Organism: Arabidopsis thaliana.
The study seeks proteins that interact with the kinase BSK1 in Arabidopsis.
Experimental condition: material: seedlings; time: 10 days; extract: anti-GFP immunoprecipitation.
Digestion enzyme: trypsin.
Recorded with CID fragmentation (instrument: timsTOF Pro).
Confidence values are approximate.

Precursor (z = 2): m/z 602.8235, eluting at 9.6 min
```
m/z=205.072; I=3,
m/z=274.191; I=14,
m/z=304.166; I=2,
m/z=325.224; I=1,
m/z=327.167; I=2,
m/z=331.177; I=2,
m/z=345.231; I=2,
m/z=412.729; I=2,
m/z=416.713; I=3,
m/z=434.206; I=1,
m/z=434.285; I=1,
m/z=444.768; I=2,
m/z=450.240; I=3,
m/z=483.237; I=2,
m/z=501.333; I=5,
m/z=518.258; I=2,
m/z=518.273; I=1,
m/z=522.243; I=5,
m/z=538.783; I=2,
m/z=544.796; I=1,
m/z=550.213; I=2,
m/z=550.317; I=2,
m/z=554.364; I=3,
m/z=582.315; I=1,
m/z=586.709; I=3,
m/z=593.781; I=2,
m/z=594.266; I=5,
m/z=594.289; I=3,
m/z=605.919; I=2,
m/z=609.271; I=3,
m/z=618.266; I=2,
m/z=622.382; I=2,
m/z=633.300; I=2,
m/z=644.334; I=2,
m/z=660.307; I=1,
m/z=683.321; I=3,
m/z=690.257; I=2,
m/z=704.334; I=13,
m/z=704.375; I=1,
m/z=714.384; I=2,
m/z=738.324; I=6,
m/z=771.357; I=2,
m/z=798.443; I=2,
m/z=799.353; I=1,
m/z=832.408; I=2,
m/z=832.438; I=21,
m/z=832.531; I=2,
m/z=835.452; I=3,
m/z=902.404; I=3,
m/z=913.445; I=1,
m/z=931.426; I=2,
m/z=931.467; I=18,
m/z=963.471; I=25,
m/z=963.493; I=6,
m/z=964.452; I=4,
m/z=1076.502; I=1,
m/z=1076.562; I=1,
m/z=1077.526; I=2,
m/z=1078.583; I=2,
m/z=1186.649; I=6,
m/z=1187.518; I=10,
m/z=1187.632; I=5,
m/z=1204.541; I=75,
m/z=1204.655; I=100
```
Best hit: KIMKADEDVR (prob. 0.99)
Formula: C50H89N15O17S
Theoretical neutral mass: 1203.6282 Da
Matched intensity: 48%
Cleavages seen: 7 of 9
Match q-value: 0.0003
Precursor neutral mass: 1203.632 Da
Peak identities:
1204.655 precursor
963.471 y_8
931.467 b_8
274.191 y_2
704.334 y_6
501.333 b_4
416.713 y_7(2+)
554.364 b_5-18
633.300 y_5
832.408 y_7
518.258 y_4
345.231 a_3
538.783 y_9(2+)
798.443 b_7-18
1076.562 y_9
913.445 b_8-18